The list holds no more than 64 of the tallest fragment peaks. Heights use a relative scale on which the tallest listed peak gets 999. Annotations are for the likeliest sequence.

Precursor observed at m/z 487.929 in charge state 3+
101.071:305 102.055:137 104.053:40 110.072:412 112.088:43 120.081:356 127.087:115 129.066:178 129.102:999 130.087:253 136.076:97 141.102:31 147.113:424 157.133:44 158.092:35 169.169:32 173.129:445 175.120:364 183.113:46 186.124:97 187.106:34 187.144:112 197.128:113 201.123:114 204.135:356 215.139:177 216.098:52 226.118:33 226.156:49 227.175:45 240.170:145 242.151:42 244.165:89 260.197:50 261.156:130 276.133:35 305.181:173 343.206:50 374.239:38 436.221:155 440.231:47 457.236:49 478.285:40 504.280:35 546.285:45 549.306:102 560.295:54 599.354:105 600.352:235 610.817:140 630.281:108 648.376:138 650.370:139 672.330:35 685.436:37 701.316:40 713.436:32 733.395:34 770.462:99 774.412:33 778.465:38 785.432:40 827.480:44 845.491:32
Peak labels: {"a2": 101.071, "imm M": 104.053, "b2": 129.066, "y1-H2O": 129.102, "y1-NH3": 130.087, "y1": 147.113, "y2-H2O": 186.124, "y2-NH3": 187.106, "y2": 204.135, "b3": 242.151, "y3": 305.181, "y4": 436.221, "b5": 457.236, "y5": 549.306, "y10 2+": 560.295, "y11 2+": 610.817, "y6": 648.376}
First choice: GAITNNDKVIMTGK - confident
Modified residues: none
Molecular formula: C61H108N18O21S
Share of listed intensity explained: 43%
Bond coverage: 10 of 13
Taxon: Dreissena polymorpha
Precursor neutral mass: 1460.765 Da

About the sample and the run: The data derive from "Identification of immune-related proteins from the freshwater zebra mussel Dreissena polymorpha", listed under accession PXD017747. The origin of the sample is Dreissena polymorpha. Digestion was done with trypsin. MS/MS acquired on Q Exactive HF.